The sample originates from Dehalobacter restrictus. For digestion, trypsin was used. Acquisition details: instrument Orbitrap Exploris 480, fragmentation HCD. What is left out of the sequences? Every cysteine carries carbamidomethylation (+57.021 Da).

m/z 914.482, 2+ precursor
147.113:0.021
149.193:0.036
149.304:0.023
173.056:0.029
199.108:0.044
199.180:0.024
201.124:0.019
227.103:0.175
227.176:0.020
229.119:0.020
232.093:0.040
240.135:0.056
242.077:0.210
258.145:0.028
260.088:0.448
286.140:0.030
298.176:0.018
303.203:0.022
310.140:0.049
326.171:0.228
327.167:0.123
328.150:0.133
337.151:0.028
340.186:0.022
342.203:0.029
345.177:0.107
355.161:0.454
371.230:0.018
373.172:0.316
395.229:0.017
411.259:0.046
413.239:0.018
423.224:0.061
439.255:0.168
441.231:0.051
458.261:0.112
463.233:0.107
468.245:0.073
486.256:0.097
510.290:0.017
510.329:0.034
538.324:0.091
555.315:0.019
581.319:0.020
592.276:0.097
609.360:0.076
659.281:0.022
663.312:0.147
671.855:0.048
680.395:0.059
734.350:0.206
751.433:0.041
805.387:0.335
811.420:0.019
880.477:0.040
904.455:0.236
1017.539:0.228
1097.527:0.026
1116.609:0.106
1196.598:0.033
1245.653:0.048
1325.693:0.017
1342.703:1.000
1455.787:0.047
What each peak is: 147.113 is y1, 303.203 is y3, 463.233 is y4, 592.276 is y5, 663.312 is y6, 734.350 is y7, 805.387 is y8, 904.455 is y9, 1017.539 is y10, 1116.609 is y11, 1245.653 is y12, 1342.703 is y13, 671.855 is y13(2+), 1455.787 is y14, 173.056 is b2, 260.088 is b3, 373.172 is b4, 486.256 is b5, 811.420 is b8, 242.077 is b3-H2O, 355.161 is b4-H2O, 468.245 is b5-H2O, 232.093 is a3, 345.177 is a4, 458.261 is a5, 199.108 is int. PE-CO, 199.180 is int. LL-CO, 201.124 is int. SL, 227.103 is int. PE, 227.176 is int. LL, 229.119 is int. EV, 240.135 is int. GSL-H2O, 258.145 is int. GSL, 326.171 is int. PEV, 340.186 is int. LPE, 342.203 is int. EVL, 371.230 is int. GSLL, 411.259 is int. SLLP, 439.255 is int. LPEV, 538.324 is int. PEVLV, 609.360 is int. PEVLVA
Suggested sequence: DGSLLPEVLVAAAECGVK - 99%
Formula: C79H134N20O27S | Protein: Histidinol dehydrogenase (hisD, A0A857DL73) | Residues: 162-179